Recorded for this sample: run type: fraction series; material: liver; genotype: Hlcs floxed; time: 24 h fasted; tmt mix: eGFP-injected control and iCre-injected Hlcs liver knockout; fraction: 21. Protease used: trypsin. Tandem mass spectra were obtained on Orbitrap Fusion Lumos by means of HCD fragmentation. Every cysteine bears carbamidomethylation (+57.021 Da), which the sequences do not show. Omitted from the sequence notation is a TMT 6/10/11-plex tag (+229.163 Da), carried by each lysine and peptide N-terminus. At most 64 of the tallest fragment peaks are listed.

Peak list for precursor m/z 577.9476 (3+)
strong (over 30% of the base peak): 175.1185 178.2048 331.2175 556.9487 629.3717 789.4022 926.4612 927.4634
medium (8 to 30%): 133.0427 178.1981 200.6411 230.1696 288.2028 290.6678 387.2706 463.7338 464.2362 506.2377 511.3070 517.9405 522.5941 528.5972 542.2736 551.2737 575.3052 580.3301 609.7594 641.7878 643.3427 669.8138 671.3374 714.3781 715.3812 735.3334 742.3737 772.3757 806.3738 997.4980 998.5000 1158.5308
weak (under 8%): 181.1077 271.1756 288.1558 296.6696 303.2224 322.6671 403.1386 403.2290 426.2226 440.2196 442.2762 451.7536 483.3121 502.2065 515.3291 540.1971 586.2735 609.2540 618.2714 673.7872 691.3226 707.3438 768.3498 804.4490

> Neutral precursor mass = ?
1730.821 Da, i.e. (m/z − 1.00728) × 3.

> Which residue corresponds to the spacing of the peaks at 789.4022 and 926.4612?
Gap of 137.0590 observed, consistent with residue mass 137.0589 for histidine (H).

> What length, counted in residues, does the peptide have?
It contains 12 residues.

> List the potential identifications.
1. TPM[Oxidation]CAHCNQVIR (confident)

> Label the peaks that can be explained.
C(cam) immonium 133.0427
y1 175.1185
intact tag 230.1696
y2-NH3 271.1756
y2 288.2028
a1 303.2224
b1 331.2175
y3 387.2706
internal CNQ 403.1386
y7(2+) 463.7338
internal CNQV 502.2065
b3-CH4SO 511.3070
y4 515.3291
internal HCNQ 540.1971
b3 575.3052
b8(2+) 609.2540
b8(2+) 13C 609.7594
y5 629.3717
b4-CH4SO 671.3374
a4 707.3438
b4 735.3334
b5-CH4SO 742.3737
y6-NH3 772.3757
y6 789.4022
b5 806.3738
y7 926.4612
y8 997.4980
y8 13C 998.5000

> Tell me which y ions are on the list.
y1, y2, y3, y4, y5, y6, y7 and y8.

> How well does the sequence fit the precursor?
Calc. m/z 577.9479, error -0.5 ppm.

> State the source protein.
PDZ and LIM domain protein 5 (Pdlim5, Q8CI51), residues 412 to 423.

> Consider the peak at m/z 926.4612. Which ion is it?
Peak at m/z 926.4612, assigned y7: the last 7 residues (HCNQVIR), charge 1+.